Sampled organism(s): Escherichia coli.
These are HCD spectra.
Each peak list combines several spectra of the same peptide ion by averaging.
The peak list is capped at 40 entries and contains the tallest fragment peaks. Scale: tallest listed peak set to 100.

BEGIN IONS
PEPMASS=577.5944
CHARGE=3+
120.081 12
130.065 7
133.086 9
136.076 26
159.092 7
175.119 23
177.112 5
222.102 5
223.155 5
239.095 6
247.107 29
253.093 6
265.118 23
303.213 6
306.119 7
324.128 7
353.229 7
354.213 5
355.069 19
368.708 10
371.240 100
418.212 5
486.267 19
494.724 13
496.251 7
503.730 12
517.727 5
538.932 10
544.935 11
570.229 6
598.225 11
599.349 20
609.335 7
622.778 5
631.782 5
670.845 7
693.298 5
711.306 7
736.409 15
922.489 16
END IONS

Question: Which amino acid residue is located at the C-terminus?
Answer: R = arginine.

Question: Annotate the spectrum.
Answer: 136.076 -> Y immonium, 159.092 -> W immonium, 175.119 -> y1, 253.093 -> int DH, 324.128 -> int ADH, 353.229 -> y3-H2O, 354.213 -> y3-NH3, 355.069 -> b2-H2O, 368.708 -> y6++, 371.240 -> y3, 486.267 -> y4, 544.935 -> precursor-H3PO4+++, 599.349 -> y5, 670.845 -> y11-H2O++, 736.409 -> y6, 922.489 -> y7

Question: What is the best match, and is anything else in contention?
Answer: EY(+79.97)ADHIWHIDPVR (near certain, 99%)